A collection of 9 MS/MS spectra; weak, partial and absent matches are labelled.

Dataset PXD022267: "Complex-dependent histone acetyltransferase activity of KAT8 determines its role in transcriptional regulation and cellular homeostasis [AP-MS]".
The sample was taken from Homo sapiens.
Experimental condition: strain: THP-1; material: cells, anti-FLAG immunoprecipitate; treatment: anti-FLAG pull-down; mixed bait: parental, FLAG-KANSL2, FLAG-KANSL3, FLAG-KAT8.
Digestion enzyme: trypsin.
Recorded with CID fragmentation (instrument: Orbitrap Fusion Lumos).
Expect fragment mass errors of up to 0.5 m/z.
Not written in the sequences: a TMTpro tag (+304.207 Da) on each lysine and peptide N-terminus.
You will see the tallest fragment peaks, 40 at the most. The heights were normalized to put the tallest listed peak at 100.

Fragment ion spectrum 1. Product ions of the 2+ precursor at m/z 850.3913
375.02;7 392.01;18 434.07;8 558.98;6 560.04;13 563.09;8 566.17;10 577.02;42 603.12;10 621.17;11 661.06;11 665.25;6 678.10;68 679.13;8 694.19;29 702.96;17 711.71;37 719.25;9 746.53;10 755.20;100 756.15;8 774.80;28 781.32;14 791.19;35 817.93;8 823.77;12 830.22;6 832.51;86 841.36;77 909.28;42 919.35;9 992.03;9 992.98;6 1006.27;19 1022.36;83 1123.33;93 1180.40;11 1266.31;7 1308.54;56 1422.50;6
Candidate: EEMSQLTGQNSGD, probability 99%
Error: -0.6 ppm; Matched intensity: 64%; Protein match: Keratin, type I cytoskeletal 9 (KRT9, P35527)
Annotation: b7 1123.33; b6 1022.36; p-H2O++ 841.36; y7 678.10; b9 1308.54; b5 909.28; y6 577.02; y8 791.19; b3 694.19; y10 1006.27; y4 392.01; b4 781.32; y6-NH3 560.04; b8 1180.40; y7-NH3 661.06; y9 919.35; b2 563.09; b1 434.07; y7 iso1 679.13; y12 1266.31; y4-NH3 375.02; b10 1422.50; y6-H2O 558.98

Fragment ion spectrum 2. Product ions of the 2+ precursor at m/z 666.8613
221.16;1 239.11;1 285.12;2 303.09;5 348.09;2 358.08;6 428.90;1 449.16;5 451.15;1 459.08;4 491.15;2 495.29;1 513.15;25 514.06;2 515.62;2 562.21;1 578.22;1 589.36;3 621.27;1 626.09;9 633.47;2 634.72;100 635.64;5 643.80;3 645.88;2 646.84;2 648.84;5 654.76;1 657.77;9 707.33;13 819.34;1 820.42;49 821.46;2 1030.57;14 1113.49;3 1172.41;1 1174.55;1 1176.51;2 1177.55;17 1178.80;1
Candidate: SVSELPIM[+15.9949]H, probability 99%
Error: +0.1 ppm; Matched intensity: 48%
Annotation: b5 820.42; y4 513.15; b8 1177.55; b7 1030.57; b4 707.33; p-H2O++ 657.77; y5 626.09; y2 303.09; b2 491.15; y4 iso1 514.06; b5 iso1 821.46

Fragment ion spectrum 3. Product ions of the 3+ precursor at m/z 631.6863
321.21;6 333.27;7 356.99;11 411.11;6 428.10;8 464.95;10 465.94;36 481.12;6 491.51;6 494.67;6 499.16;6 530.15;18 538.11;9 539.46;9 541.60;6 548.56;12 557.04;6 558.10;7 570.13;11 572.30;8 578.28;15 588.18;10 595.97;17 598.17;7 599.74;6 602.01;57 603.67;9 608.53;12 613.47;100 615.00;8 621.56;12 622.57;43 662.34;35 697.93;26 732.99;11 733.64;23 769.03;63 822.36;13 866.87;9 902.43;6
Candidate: AFLADPSAFVAAAPVAA, probability 90%
Error: +0.1 ppm; Matched intensity: 36%
Annotation: b13++ 769.03; b10++ 662.34; b11++ 697.93; b12++ 733.64; b8-H2O++ 530.15; b5 822.36; y4 356.99; y7 570.13; b8++ 539.46; b9-H2O++ 603.67; b15++ 866.87; y5 428.10; y6 499.16; y6-H2O 481.12

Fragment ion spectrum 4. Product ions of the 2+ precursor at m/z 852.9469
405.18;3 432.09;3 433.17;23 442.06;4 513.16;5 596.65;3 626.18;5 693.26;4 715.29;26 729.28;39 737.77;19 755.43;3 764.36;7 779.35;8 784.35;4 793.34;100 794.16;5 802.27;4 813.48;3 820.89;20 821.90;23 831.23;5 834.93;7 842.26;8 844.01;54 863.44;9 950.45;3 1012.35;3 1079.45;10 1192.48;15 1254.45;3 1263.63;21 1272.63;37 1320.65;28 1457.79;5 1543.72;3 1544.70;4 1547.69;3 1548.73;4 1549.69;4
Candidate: QPYAVSELAGHQT, probability 99%
Error: -0.6 ppm; Matched intensity: 72%; Protein match: Large ribosomal subunit protein uL4 (RPL4, P36578)
Annotation: b12++ 793.34; p-H2O++ 844.01; b11++ 729.28; y12 1272.63; b10 1320.65; b1 433.17; b9 1263.63; b8 1192.48; b7 1079.45; b5 863.44; y8 842.26; b4 764.36; y6 626.18; b11 1457.79; b3 693.26; y4 442.06; y12-H2O 1254.45; y7 755.43; y10 1012.35; a1 405.18; b6 950.45

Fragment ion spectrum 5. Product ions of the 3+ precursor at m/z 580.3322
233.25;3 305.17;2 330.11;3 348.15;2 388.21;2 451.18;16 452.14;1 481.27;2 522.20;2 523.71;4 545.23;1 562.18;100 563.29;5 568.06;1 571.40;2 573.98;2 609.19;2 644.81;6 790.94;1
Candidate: DLEDALQQAK, probability 60%
Annotation: y1 451.18; b9++ 644.81; y2 522.20; b8++ 609.19; y1 iso1 452.14

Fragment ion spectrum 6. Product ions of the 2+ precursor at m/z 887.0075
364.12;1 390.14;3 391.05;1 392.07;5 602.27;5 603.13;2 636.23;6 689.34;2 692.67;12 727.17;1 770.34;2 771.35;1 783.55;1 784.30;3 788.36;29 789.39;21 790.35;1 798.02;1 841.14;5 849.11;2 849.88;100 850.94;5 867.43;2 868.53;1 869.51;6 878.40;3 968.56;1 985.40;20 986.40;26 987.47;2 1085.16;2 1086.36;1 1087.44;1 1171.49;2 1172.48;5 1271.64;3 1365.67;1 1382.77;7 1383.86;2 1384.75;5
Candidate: SPISVPGGSALISNLG, probability 90%
Error: -0.0 ppm; Matched intensity: 25%; Protein match: Host cell factor 1 (HCFC1, P51610)
Annotation: b5 788.36; y11 985.40; b1 392.07; b3 602.27; y4 390.14; b4 689.34; b6-H2O 867.43; b3 iso1 603.13; b5-H2O 770.34; b12-H2O 1365.67; b6-H2O iso1 868.53; a1 364.12

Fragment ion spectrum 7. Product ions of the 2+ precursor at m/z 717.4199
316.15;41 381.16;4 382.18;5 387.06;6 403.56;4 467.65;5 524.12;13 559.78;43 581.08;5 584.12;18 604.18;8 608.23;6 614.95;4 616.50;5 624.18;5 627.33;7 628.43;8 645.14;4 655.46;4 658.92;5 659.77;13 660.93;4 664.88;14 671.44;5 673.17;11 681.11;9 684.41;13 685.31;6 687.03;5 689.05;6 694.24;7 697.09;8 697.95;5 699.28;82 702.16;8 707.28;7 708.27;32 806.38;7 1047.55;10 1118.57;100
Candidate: SPAFVQLAPLS, probability 80%
Annotation: b8 1118.57; y3 316.15; p-H2O++ 708.27; b7 1047.55; y6 628.43; b4 707.28; b5 806.38; y4 387.06

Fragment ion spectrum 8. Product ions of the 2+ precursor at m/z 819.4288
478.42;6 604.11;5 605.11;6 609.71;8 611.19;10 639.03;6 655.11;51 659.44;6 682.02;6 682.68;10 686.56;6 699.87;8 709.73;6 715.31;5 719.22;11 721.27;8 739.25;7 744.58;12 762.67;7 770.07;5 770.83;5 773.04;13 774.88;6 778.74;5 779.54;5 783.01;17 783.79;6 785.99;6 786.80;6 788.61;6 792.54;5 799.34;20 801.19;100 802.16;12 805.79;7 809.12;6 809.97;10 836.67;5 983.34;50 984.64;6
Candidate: not identified

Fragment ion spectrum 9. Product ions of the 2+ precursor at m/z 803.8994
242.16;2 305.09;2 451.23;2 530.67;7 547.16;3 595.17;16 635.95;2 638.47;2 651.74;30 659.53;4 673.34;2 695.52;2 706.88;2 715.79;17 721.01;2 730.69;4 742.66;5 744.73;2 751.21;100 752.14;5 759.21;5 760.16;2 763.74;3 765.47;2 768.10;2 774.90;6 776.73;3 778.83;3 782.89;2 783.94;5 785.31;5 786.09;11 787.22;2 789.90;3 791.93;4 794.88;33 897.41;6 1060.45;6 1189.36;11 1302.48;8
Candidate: YSNDLYELQAS, probability 99%
Error: -0.3 ppm; Matched intensity: 20%; Protein match: Host cell factor 1 (HCFC1, P51610)
Annotation: p-H2O++ 794.88; b7 1189.36; b8 1302.48; b6 1060.45; b5 897.41; y5 547.16; y3 305.09